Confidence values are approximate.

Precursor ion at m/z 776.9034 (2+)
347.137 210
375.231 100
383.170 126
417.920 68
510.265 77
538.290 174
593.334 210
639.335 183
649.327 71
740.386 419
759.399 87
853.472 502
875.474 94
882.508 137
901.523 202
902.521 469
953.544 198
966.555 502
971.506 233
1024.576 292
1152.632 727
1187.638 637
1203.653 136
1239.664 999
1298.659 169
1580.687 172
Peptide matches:
1. NAQSWLLTTYLDK (confidence 99%)
Elemental formula: C71H109N17O22
Precursor error: -0.7 ppm
Explained intensity: 52%
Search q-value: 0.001
Observed mass: 1551.792 Da
What each peak is: [(375.231, "y3+"), (538.290, "y4+"), (639.335, "y5+"), (740.386, "y6+"), (853.472, "y7+"), (966.555, "y8+"), (1152.632, "y9+"), (1239.664, "y10+"), (383.170, "b4-H2O+")]

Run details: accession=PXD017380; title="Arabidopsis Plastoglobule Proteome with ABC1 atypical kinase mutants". Source species: Arabidopsis thaliana. Digest: trypsin. The measurements were made on Q Exactive.